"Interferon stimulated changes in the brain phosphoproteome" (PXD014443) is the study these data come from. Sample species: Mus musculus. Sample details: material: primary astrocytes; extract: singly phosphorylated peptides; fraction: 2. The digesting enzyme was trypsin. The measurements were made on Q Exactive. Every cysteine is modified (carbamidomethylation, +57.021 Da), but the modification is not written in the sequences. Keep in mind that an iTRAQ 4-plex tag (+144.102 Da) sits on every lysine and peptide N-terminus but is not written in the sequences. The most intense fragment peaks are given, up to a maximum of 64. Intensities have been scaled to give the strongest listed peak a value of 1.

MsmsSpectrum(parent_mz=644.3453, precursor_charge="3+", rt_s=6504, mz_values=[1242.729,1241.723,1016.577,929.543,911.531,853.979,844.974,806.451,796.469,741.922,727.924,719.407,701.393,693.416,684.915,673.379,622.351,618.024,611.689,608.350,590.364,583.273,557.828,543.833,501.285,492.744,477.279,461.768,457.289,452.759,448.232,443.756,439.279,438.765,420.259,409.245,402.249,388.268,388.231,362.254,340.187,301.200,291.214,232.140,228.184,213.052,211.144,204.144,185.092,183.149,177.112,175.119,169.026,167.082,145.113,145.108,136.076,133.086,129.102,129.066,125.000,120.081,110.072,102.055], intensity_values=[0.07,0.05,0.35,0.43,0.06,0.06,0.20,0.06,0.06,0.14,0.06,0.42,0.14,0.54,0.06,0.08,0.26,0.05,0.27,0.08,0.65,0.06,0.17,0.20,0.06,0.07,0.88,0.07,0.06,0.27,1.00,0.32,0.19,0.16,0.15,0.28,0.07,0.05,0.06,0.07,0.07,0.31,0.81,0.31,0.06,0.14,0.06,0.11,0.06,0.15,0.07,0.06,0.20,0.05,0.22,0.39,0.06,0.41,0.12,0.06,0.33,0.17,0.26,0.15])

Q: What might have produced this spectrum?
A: SFS[+79.9663]PKSPLELGEK
Certainty: secure

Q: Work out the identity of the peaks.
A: 291.214 = y1, 420.259 = y2, 477.279 = y3, 590.364 = y4, 719.407 = y5, 929.543 = y7, 1016.577 = y8, 693.416 = y10^2+, 232.140 = b1, 402.249 = y2-H2O, 701.393 = y5-H2O, 911.531 = y7-H2O, 727.924 = y11-H3PO4^2+, 448.232 = b3-H3PO4, 409.245 = b5-H3PO4^2+, 452.759 = b6-H3PO4^2+, 492.744 = b6-H2O^2+, 501.285 = b7-H3PO4^2+, 557.828 = b8-H3PO4^2+, 622.351 = b9-H3PO4^2+, 204.144 = a1, 611.689 = p-H3PO4^3+, 167.082 = int. SP-H2O, 183.149 = int. PL-CO, 185.092 = int. SP, 211.144 = int. PL, 340.187 = int. PLE, 439.279 = int. PKS-H2O, 457.289 = int. PKS, 796.469 = int. PKSPLE, 102.055 = immonium E, 120.081 = immonium F, 145.108 = whole tag

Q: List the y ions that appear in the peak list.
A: y1, y2, y3, y4, y5, y7, y8 and y10.